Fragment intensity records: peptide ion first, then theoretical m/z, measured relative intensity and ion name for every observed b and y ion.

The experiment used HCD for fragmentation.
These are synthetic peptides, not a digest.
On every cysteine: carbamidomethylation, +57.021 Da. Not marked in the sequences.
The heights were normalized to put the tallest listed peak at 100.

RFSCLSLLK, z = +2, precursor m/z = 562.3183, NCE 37
147.113 84 y1
260.197 45 y2
276.123 6 b4++
304.177 2 b2
332.665 5 b5++
373.281 7 y3
376.181 28 b6++
391.209 4 b3
460.313 5 y4
551.240 47 b4
573.397 1 y5
664.324 28 b5
751.356 99 b6
864.440 100 b7
967.528 2 y8
977.524 25 b8

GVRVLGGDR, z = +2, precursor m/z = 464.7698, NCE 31
157.097 27 b2
175.119 87 y1
313.198 17 b3
386.725 2 y7++
404.189 29 y4
412.267 3 b4
517.273 37 y5
525.351 14 b5
582.372 5 b6
616.341 39 y6
639.394 11 b7
754.421 100 b8
772.442 19 y7

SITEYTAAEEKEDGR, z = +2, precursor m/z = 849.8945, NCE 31
175.119 8 y1
201.123 37 b2
232.140 73 y2
302.171 30 b3
347.167 15 y3
431.214 29 b4
467.217 4 y8++
476.210 13 y4
502.736 8 y9++
553.260 14 y10++
594.277 8 b5
604.305 22 y5
634.791 38 y11++
695.325 6 b6
699.313 25 y12++
733.348 30 y6
749.836 100 y13++
766.362 3 b7
806.378 6 y14++
837.399 3 b8
862.390 47 y7
933.427 73 y8
1004.464 90 y9
1105.512 99 y10
1268.575 55 y11
1352.622 3 b12
1397.618 23 y12
1467.649 14 b13
1498.666 24 y13

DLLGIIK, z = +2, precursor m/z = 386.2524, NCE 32
147.113 48 y1
229.118 45 b2
260.197 79 y2
373.281 10 y3
399.224 7 b4
430.302 76 y4
543.386 100 y5

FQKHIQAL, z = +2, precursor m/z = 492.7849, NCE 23
132.102 9 y1
203.139 29 y2
276.134 32 b2
331.198 14 y3
391.719 43 b6++
404.229 4 b3
419.251 14 y7++
427.238 100 b7++
444.282 5 y4
541.288 6 b4
581.341 10 y5
654.372 21 b5
709.436 38 y6
782.431 21 b6
837.494 4 y7
853.468 3 b7

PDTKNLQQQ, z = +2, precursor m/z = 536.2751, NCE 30
147.076 100 y1
213.087 57 b2
275.135 43 y2
314.135 20 b3
399.211 23 b7++
403.194 18 y3
442.230 27 b4
463.241 31 b8++
556.273 25 b5
669.357 40 b6
758.416 12 y6
797.415 65 b7
859.463 43 y7
925.474 39 b8
974.490 43 y8

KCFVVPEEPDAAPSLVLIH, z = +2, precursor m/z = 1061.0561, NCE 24
156.077 21 y1
269.161 12 y2
289.133 4 b2
382.245 9 y3
436.201 3 b3
481.313 2 y4
535.270 12 b4
594.397 1 y5
634.338 100 b5
731.391 1 b6
744.391 3 y14++
778.482 9 y7
793.925 1 y15++
820.903 5 b15++
849.519 3 y8
860.433 4 b7
870.437 18 b16++
916.993 1 y17++
920.556 5 y9
926.979 16 b17++
983.521 15 b18++
989.476 14 b8
997.009 4 y18++
1132.636 15 y11
1201.556 3 b10
1261.679 2 y12
1343.630 5 b12
1487.774 21 y14

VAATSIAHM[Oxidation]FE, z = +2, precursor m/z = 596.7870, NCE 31
148.060 9 y1
171.113 100 b2
242.150 27 b3
295.129 9 y2
343.198 8 b4
442.164 11 y3
579.223 26 y4
650.260 35 y5
763.344 12 y6
850.376 38 y7
951.424 32 y8
1022.461 42 y9
1093.498 22 y10

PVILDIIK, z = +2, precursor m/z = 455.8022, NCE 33
147.113 32 y1
197.128 64 b2
260.197 29 y2
310.213 19 b3
373.281 15 y3
423.297 4 b4
488.308 19 y4
538.324 45 b5
601.392 37 y5
651.408 7 b6
714.476 100 y6
813.544 45 y7

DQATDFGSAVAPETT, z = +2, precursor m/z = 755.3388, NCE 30
120.066 8 y1
221.113 29 y2
244.093 39 b2
315.130 17 b3
350.156 4 y3
416.178 8 b4
447.209 100 y4
518.246 39 y5
531.205 8 b5
617.314 1 y6
678.273 8 b6
735.294 3 b7
822.326 5 b8
832.405 2 y9
893.364 10 b9
992.432 7 b10
1063.469 7 b11